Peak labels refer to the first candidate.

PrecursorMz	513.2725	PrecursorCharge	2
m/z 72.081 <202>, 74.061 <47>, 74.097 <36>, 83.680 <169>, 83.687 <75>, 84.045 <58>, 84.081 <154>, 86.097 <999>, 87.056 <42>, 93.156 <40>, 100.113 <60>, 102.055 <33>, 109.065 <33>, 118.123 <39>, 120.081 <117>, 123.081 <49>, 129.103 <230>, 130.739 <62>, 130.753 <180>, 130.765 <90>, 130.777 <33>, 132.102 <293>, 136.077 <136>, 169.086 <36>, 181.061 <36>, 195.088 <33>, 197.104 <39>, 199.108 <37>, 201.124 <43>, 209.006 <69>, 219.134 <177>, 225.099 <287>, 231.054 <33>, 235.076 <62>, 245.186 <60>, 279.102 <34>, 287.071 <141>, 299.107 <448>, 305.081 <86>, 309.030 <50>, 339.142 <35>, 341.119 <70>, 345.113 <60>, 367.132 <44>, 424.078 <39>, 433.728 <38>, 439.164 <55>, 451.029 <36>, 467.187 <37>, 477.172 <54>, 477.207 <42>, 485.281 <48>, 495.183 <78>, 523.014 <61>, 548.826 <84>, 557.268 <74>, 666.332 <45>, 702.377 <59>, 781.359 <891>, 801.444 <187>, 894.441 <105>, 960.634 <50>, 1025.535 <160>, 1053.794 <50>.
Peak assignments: 132.10 (y1), 245.19 (y2), 702.38 (y6), 801.44 (y7), 225.10 (b2), 666.33 (b6), 781.36 (b7), 894.44 (b8), 197.10 (a2), 1025.54 (precursor), 72.08 (imm(V)), 86.10 (imm(L/I))
Interpretation: SHVRDADLL
How sure: 99%
Other possibilities: none
Mods: none; Error: +0.3 ppm; Share of listed intensity explained: 46%; Cleavages seen: 5 of 8; Neutral mass: 1024.530 Da; Residues whose order the peaks leave open: S1-H2, R4-A6

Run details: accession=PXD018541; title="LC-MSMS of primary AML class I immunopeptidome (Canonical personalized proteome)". Sample organism: Homo sapiens. Take into account that no protease digestion was applied to these peptides. What were the spectra measured on? Q Exactive HF.